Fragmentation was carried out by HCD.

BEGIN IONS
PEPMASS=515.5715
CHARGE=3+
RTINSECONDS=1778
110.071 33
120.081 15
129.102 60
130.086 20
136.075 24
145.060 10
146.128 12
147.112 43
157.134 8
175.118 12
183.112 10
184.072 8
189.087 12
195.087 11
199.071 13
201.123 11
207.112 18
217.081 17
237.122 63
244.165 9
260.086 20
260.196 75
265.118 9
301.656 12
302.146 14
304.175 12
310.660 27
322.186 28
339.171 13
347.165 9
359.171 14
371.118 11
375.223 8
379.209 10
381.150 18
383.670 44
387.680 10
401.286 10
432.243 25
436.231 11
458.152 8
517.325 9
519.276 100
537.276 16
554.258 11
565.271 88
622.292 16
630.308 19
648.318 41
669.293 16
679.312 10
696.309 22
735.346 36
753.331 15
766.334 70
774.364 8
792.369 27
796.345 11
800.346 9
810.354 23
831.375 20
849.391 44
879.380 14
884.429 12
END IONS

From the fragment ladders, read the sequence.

The uncharged mass of the precursor at m/z 515.5715 (3+) is 1543.693 Da.

y series | from C-terminus | start H2O + H+ (19.018):
y1 147.112: +128.094 = K
y2 260.196: +113.084 = L/I
y3 375.223: +115.027 = D
y4 432.243: +57.020 = G
y5 519.276: +87.033 = S
y6 648.318: +129.042 = E
y7 735.346: +87.028 = S
y8 792.369: +57.023 = G
y9 849.391: +57.022 = G
Delta (MH+ - last y): 695.31 = an unread stretch

b-ion ladder, read starting at the N-terminus, from a single proton (1.007):
b? 322.186: +321.179 = an unread stretch
b? 379.209: +57.023 = G
b? 436.231: +57.022 = G
b? 565.271: +129.040 = E
b? 696.309: +131.038 = M
b? 753.331: +57.022 = G
b? 810.354: +57.023 = G

Partial sequence: [gap 321.179]GGEMGGSESGDLK. Any L could be I.

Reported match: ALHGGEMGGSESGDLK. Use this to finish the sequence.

- ALH: calculated 321.180, observed 321.179
Calculated mass 1543.694 Da; observed 1543.693 Da.

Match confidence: almost certain
Fragment annotation:
| m/z | ion |
|---|---|
| 110.071 | imm(H) |
| 129.102 | y1-H2O+ |
| 130.086 | y1-NH3+ |
| 145.060 | int(GS) |
| 147.112 | y1+ |
| 157.134 | a2+ |
| 189.087 | int(SE-CO) |
| 195.087 | int(HG) |
| 199.071 | int(SE-H2O) |
| 217.081 | int(SE) |
| 260.086 | int(SGD) |
| 260.196 | y2+ |
| 304.175 | b3-H2O+ |
| 322.186 | b3+ |
| 359.171 | y7-H2O++ |
| 375.223 | y3+ |
| 379.209 | b4+ |
| 381.150 | int(HGGE) |
| 387.680 | y8-H2O++ |
| 432.243 | y4+ |
| 436.231 | b5+ |
| 519.276 | y5+ |
| 537.276 | a6+ |
| 565.271 | b6+ |
| 630.308 | y6-H2O+ |
| 648.318 | y6+ |
| 696.309 | b7+ |
| 735.346 | y7+ |
| 753.331 | b8+ |
| 774.364 | y8-H2O+ |
| 792.369 | y8+ |
| 810.354 | b9+ |
| 831.375 | y9-H2O+ |
| 849.391 | y9+ |
| 879.380 | b10-H2O+ |